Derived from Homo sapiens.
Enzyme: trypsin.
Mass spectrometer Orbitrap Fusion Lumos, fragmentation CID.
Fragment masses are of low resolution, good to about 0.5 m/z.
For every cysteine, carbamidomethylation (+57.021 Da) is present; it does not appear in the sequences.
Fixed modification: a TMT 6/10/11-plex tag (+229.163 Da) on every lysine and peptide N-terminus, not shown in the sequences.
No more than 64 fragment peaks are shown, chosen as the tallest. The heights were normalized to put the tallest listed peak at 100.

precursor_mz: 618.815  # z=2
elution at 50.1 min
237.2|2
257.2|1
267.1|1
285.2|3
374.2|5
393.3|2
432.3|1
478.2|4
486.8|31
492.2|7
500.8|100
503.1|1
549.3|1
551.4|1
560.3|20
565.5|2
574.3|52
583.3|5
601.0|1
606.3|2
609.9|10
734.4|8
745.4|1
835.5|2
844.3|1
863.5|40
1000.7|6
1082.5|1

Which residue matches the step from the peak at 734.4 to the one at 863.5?
gap=129.1; residue=glutamate (E); residue mass=129.0

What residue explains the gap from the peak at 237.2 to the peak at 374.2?
Observed difference: 137.0. Matching residue: histidine (H). Residue mass: 137.1.

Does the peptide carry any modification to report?
Modifications to report: none.

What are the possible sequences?
YVGGQEHFA
Certainty: very strong

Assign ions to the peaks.
237.2 [y2+] | 374.2 [y3+] | 393.3 [b1+] | 492.2 [b2+] | 500.8 [b7++] | 574.3 [b8++] | 609.9 [p-H2O++] | 734.4 [b5+] | 863.5 [b6+] | 1000.7 [b7+]

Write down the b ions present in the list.
b1, b2, b5, b6, b7 and b8.